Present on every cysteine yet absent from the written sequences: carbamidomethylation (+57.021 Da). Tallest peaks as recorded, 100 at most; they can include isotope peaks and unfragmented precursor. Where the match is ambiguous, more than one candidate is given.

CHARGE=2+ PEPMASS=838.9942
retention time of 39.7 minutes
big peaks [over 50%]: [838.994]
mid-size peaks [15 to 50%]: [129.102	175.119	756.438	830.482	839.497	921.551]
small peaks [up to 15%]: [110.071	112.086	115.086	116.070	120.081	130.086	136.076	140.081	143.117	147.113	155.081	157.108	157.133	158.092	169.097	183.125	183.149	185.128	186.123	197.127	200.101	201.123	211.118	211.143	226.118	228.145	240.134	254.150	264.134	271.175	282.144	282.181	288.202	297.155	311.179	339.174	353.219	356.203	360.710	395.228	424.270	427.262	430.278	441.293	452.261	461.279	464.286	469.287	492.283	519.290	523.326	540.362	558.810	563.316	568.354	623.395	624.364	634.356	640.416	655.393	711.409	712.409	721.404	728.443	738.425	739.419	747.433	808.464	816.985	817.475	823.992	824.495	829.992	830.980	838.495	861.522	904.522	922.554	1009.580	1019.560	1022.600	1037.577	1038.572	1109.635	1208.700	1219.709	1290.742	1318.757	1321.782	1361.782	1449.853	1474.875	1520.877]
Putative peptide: RAQIVSTPPSPLAALR - very strong
Elemental formula: C74H129N23O21; Calculated monoisotopic mass: 1675.9733 Da; Precursor error: +0.3 ppm; Explained intensity: 72%; Backbone bonds with an ion: 13 of 15; Precursor neutral mass: 1675.974 Da; Residues whose order the peaks leave open: P9-S10, P11-L12
Identified fragments:
prec++: 838.99
prec++ isotope: 839.50
y9: 921.55
prec-NH3++: 830.48
y1: 175.12
b7: 756.44
b10: 1037.58
y11: 1109.64
y12: 1208.70
b3-NH3: 339.17
a7: 728.44
b2-NH3: 211.12
internal PLA: 282.18
a10: 1009.58
y8: 824.50
internal PL: 211.14
y2-NH3: 271.18
y9-NH3: 904.52
prec-H2O++: 829.99
internal PL-CO: 183.15
b4-NH3: 452.26
y10: 1022.60
y1-NH3: 158.09
internal PPS: 282.14
b10-H2O: 1019.56
a4: 441.29
y15: 1520.88
b7-H2O: 738.43
internal PPS-H2O: 264.13
immonium R-NH3: 112.09
internal PLAA: 353.22
b6: 655.39
prec-NH3++ isotope: 830.98
internal PPSPLA: 563.32
y13: 1321.78
internal PPSPL: 492.28
y14: 1449.85
y1-H2O: 157.11
b4: 469.29
b5: 568.35
y9 isotope: 922.55
y6: 640.42
a5: 540.36
b11-H2O++: 558.81
y6-NH3: 623.40
y9++: 461.28
b2: 228.15
internal AQ: 200.10
b3: 356.20
y2: 288.20
y4: 430.28
b12++: 624.36
internal LA: 185.13
internal LA-CO: 157.13
internal PSPL: 395.23
b13: 1318.76
b10 isotope: 1038.57
b10++: 519.29

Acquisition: Sample details: run type: standard. Fragmentation type: HCD. The peptides are synthetic standards.